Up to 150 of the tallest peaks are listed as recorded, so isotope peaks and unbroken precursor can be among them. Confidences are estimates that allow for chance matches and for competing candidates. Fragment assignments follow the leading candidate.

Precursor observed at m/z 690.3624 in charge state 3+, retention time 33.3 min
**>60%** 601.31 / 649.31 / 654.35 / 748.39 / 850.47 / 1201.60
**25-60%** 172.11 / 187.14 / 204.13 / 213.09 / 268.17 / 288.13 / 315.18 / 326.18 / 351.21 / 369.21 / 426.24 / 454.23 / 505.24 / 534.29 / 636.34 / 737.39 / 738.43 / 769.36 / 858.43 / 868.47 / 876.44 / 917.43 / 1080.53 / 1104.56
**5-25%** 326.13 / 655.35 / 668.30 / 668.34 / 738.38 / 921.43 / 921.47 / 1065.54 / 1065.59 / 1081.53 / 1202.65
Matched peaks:
- 204.13: y2
- 534.29: y5
- 649.31: y6
- 748.39: y7
- 876.44: y8
- 1104.56: y10
- 1201.60: y11
- 601.31: y11²⁺
- 268.17: b3
- 369.21: b4
- 654.35: b7
- 868.47: b9
- 858.43: y8-H2O
- 351.21: b4-H2O
- 636.34: b7-H2O
- 737.39: b8-H2O
- 850.47: b9-H2O
- 213.09: internal-PD
- 454.23: internal-PDLQ
- 655.35: b7 M+1
Leading candidate: PGLTIGDTIPDLQVDTTQGK (0.99)
Formula: C89H149N23O33
Calculated mass: 2068.0688 Da
Mass error: -1.7 ppm
Backbone bonds with an ion: 10 of 19
Order taken from the database: P1-L3, I5-D7, T8-I9, D11-L12, T16-Q18, G19-K20

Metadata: The sample comes from Cicer arietinum. Sample details: material: seed; extract: TiO2 phosphopeptide enrichment. Protease for the digest: trypsin. The peptides were measured on TripleTOF 6600.